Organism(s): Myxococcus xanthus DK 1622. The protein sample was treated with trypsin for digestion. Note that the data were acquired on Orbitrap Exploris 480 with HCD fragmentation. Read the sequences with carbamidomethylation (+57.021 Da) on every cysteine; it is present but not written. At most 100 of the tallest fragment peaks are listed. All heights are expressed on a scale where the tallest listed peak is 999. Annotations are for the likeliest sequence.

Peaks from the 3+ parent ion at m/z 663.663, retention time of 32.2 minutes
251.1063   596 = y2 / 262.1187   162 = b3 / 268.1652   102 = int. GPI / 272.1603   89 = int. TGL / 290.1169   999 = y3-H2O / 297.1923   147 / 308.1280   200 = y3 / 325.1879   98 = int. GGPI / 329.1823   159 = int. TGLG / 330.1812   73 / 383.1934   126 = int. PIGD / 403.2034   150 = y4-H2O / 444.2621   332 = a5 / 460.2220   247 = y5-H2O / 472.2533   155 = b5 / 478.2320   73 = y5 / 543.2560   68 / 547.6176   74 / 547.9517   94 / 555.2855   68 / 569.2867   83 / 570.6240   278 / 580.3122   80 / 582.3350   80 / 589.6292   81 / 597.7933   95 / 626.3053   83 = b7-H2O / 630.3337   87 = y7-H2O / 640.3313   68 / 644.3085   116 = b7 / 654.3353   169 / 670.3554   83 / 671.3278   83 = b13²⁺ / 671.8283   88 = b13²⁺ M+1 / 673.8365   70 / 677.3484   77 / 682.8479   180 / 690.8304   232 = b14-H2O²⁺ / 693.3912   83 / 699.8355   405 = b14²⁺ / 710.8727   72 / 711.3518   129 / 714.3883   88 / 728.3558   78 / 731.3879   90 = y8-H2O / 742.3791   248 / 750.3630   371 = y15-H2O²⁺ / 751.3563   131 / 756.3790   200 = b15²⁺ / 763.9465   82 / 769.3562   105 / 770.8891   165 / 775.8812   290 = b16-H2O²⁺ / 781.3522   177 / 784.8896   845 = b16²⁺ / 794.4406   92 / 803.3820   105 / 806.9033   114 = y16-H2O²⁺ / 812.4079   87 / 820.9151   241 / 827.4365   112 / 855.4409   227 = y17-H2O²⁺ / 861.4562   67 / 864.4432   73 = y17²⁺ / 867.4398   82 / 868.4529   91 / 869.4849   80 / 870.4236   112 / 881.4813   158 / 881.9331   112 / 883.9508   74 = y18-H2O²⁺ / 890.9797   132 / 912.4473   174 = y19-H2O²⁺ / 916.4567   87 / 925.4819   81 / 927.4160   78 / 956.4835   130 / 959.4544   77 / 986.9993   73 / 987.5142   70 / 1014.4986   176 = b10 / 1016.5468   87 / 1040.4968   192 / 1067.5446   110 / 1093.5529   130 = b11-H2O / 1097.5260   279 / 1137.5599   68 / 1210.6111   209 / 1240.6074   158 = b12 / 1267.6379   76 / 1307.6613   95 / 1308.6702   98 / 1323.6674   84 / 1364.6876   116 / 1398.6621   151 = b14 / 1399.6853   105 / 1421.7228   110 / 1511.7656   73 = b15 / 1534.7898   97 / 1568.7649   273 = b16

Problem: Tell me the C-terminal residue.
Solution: M, that is, methionine.

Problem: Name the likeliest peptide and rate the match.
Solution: FGGPIGDVRDPETGLGIGTM [0.99]

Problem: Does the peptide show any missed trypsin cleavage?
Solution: The number of missed sites is 1: after R9.

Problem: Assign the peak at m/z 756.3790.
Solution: mz=756.3790; ion=b15²⁺; description=the first 15 residues (FGGPIGDVRDPETGL), charge 2+

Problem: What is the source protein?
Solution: Antifreeze protein (MXAN_5582, Q1D0V2), residues 106 to 125.

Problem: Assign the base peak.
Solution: The peak at m/z 290.1169 is y3-H2O: the last 3 residues (GTM), charge 1+ after loss of water.